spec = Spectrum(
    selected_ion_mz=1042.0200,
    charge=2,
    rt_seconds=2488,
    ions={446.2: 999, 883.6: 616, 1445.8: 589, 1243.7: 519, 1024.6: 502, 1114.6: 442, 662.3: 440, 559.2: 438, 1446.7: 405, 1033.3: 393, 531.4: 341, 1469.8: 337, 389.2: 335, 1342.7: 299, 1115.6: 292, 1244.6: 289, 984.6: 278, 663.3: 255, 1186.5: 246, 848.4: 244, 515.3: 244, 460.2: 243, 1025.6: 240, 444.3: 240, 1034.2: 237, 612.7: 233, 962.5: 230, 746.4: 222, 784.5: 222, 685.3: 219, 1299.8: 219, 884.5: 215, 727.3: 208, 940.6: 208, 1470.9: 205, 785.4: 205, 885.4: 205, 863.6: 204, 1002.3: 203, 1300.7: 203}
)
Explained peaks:
parent-H2O++ 1033.3
y15 1469.8
y20++ 984.6
y12 1186.5
b5 515.3
y4-H2O 444.3
b8 784.5
b7 685.3
y13 1299.8
y15 isotope 1470.9
y13 isotope 1300.7
Matches:
1. DQDGVVAVIGGTLSGETLAMK + a sodium ion in place of a proton (+21.982 Da) (site open) | 40%

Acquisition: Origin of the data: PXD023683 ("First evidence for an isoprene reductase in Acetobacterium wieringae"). Pooled cell aggregates bead-beaten, 30 kDa filter washed, FASP with DTT/iodoacetamide and trypsin; nanoLC C18 30 min gradient, Orbitrap Fusion Lumos positive ESI data-dependent acquisition, label-free. Experimental condition: organism: enrichment culture (Acetobacterium wieringae and Comamonas sp.); material: cells; medium: H2/bicarbonate minimal medium; treatment: no isoprene; time: 10 days. Proteins were digested with trypsin. MS2 spectra: HCD, acquired on Orbitrap Fusion Lumos. The fragment scans are low resolution (about ±0.5 m/z).